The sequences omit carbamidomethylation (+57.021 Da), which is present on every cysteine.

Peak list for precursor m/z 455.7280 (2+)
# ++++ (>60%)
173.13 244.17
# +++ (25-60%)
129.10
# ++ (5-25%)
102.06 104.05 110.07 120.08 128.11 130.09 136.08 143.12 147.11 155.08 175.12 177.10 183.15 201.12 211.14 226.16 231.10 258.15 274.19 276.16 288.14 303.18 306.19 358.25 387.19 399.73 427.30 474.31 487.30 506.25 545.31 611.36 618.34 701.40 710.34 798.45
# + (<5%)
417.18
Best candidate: SIGFTEEK
Probability correct: 99%
Molecular formula: C40H63N9O15
Theoretical neutral mass: 909.4444 Da
Cleavages seen: 5 of 7
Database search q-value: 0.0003
Protein match: Long-chain-fatty-acid-CoA ligase 1 (NCU01654, Q7RWZ6)
Location: 119-126
Taxon: Neurospora crassa
Peaks accounted for: y1 at 147.11, y2 at 276.16, y4 at 506.25, y6 at 710.34, b2 at 201.12, b3 at 258.15, y1-H2O at 129.10, y1-NH3 at 130.09, y3-H2O at 387.19, a2 at 173.13, immonium E at 102.06, immonium F at 120.08

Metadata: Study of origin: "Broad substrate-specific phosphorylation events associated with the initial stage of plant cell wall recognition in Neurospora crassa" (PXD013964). The analysed material came from Neurospora crassa. Conditions of this sample: strain: FGSC 2489; genotype: wild type; medium: Vogel's salts, pre-grown on 2% sucrose; treatment: D-xylose; dose: 2 mM; time: 2 minute. The peptides result from digestion with trypsin. Run on Q Exactive.